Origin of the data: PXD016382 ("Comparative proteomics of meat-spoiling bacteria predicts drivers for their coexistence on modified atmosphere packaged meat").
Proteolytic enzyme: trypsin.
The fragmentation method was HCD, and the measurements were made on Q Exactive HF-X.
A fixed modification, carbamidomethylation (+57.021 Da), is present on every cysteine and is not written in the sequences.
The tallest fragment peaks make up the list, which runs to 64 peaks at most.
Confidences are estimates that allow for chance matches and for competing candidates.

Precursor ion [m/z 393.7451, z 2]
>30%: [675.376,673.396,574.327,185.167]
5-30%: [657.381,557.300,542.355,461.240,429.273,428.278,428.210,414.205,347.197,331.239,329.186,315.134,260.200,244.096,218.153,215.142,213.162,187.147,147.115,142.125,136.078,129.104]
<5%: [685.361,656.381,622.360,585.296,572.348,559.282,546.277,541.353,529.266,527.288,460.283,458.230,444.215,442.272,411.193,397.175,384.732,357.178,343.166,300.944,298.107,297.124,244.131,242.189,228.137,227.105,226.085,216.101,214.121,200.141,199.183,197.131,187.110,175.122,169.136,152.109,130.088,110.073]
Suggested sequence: IVNEALK (prob. 99%)
Molecular formula: C35H63N9O11 | Precursor error: +13.9 ppm | Matched intensity: 54% | Bond coverage: 6 of 6 | Observed mass: 785.476 Da
Peak labels: y5 (574.327) | a2 (185.167) | y6 (673.396) | internal-NEA (315.134) | y1-H2O (129.104) | internal-NE (244.096) | y1 (147.115) | b2 (213.162) | y2 (260.200) | y3 (331.239) | y5-NH3 (557.300) | internal-VNEA (414.205) | y4 (460.283) | y1-NH3 (130.088) | internal-VN (214.121) | internal-VNE (343.166) | internal-NE-H2O (226.085) | b5 (527.288) | b6-H2O (622.360) | y4-H2O (442.272) | y2-H2O (242.189) | internal-NEA-H2O (297.124) | internal-NE-CO (216.101)